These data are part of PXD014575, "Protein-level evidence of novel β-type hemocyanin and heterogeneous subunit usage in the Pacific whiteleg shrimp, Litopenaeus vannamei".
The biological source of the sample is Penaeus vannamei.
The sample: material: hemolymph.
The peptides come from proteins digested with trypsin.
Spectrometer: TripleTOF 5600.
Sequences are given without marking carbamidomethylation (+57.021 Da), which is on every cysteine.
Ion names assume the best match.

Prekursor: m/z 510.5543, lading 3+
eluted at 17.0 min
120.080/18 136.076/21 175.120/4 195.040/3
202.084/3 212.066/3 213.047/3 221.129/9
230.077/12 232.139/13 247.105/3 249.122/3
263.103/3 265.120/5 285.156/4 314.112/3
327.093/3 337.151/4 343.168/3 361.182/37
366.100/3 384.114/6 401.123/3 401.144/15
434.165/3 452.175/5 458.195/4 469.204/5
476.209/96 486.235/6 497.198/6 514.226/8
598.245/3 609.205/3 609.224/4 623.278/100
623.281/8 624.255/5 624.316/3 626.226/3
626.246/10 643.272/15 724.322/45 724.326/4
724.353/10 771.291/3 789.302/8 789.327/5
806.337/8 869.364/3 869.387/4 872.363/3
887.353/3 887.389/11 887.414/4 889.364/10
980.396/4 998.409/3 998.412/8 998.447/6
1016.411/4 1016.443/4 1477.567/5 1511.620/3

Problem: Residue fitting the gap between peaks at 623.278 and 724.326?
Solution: The match is threonine (T): gap 101.048, residue mass 101.048.

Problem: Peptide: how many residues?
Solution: 13 amino acid residues.

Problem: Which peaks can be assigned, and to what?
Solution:
ion	m/z
y(5)	623.278
y(4)	476.209
y(3)	361.182
imm(Y)	136.076
imm(F)	120.080
b(6)	643.272
b(4)	401.144
y(2)	232.139
b(2)	230.077
y(7)	887.389
b(6)-NH3	626.246
b(8)-H2O	889.364
int TF-CO	221.129
b(5)	514.226
b(7)	806.337
b(7)-NH3	789.302
y(8)-H2O	998.412
b(4)-NH3	384.114
b(5)-NH3	497.198
int YT	265.120
y(7)-H2O	869.387
y(6)	724.326
y(4)-H2O	458.195
y(1)	175.120
y(8)	1016.443
int NGI	285.156
b(3)-NH3	327.093
b(2)-H2O	212.066
int FD	263.103
y(3)-H2O	343.168
a(2)	202.084
int TF	249.122
b(2)-NH3	213.047

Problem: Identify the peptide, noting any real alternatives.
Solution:
1. DNNGIEYTFDEGR, probability 99%

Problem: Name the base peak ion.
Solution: The ion observed at m/z 623.278 is y(5). It represents the last 5 residues (FDEGR), charge 1+.

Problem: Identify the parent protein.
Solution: Hemocyanin subunit L2 (C7M84_018733, A0A423SGU8), residues 1169 to 1181 (shared; other genes: 16).

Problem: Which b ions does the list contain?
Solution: b2, b4, b5, b6 and b7.

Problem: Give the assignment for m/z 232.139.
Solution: The peak at m/z 232.139 is the ion y(2), which here means the last 2 residues (GR), charge 1+.